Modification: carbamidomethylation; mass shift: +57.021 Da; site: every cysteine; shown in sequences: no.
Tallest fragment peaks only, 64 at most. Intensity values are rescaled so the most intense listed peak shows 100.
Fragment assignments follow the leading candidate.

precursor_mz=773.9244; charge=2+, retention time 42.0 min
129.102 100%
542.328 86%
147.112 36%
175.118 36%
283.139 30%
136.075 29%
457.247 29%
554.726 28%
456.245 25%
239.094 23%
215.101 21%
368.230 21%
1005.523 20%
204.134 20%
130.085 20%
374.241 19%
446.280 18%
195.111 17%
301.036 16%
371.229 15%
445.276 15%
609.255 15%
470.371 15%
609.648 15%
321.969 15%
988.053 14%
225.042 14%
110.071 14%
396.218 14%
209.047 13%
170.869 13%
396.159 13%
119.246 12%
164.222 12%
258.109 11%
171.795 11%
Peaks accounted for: y1 +K at 147.11, y4 +GQI at 445.28, y5 +P at 542.33, b3 +KIE at 371.23, b8 at 1005.52, y1-H2O at 129.10, y1-NH3 at 130.09, internal PGQ at 283.14, imm Y at 136.08
Sequences that fit:
1. KIEQELTYPGQIK: 0.90
Chemical formula: C70H115N17O22 | Monoisotopic mass: 1545.8403 Da | Precursor mass error: -3.9 ppm | Bond coverage: 4 of 12 | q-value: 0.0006 | From protein: Ribonuclease Y (rny, A0A0K2GHX4) | Residues whose order the peaks leave open: K1-E3, Q4-Y8, G10-I12

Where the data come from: In terms of species, the sample is from Nitrospira moscoviensis. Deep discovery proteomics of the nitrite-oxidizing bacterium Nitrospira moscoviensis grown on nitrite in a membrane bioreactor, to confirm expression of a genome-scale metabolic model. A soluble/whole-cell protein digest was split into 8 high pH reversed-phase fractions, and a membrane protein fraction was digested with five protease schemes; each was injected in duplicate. Recorded for this sample: run type: fraction series; strain: M-1; genome: NZ_CP011801.1; material: cells; medium: NOB mineral salts medium with nitrite; setting: membrane bioreactor, steady state; extract: soluble protein fraction, high pH reversed-phase fractionated; fraction: high pH fraction 3. The proteins were cleaved with trypsin. Tandem mass spectra were obtained on Q Exactive.